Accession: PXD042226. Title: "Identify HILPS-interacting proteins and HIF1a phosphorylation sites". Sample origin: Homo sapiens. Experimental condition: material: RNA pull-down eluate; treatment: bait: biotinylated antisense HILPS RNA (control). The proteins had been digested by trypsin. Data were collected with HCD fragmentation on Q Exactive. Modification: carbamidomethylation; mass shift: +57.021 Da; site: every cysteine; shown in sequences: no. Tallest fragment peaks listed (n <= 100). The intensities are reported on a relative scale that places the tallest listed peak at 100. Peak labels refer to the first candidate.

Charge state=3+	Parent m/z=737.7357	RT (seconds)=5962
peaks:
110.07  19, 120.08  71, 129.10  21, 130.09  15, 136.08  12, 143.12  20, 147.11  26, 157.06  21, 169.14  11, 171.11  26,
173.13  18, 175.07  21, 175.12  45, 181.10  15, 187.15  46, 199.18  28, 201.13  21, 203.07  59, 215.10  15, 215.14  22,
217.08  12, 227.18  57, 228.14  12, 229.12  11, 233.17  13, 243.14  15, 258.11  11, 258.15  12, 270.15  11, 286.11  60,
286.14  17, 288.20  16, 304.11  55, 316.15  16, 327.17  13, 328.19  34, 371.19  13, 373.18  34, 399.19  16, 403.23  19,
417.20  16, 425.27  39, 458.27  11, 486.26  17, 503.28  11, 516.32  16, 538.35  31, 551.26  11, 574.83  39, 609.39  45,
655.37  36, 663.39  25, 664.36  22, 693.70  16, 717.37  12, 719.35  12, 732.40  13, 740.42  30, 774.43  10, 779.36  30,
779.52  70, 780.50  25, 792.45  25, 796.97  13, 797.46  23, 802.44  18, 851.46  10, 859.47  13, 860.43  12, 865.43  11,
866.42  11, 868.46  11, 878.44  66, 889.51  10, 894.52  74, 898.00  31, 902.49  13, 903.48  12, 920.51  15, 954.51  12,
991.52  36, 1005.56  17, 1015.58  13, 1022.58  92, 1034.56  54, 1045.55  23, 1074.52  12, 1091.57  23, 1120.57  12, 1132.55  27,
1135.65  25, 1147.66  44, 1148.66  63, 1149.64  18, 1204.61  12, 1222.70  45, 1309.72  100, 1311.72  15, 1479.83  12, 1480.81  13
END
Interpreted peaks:
Imm-H: 110.07
a2+: 175.07
y1+: 175.12
b2+: 203.07
GIS internal: 258.15
b3-H2O+: 286.11
DLG internal: 286.14
y2+: 288.20
b3+: 304.11
LSD internal: 316.15
SDLG internal: 373.18
b4-H2O+: 399.19
b4+: 417.20
y3+: 425.27
y9-NH3++: 503.28
y4+: 538.35
y5+: 609.39
y12++: 655.37
y14++: 740.42
y15++: 796.97
y15++ iso1: 797.46
y8+: 894.52
y17++: 898.00
y9-NH3+: 1005.56
y9+: 1022.58
y10+: 1135.65
y11+: 1222.70
y12+: 1309.72
y14+: 1479.83
First choice: SDTLSDLGISSLQDGLALHIR, probability 90%
Mods: none; Elemental formula: C94H159N27O34; Explained intensity: 40%; Bond coverage: 15 of 20; Measured neutral mass: 2210.185 Da; Residues the ladder does not order: S1-D2, S5-D6, G8-I9, D14-L16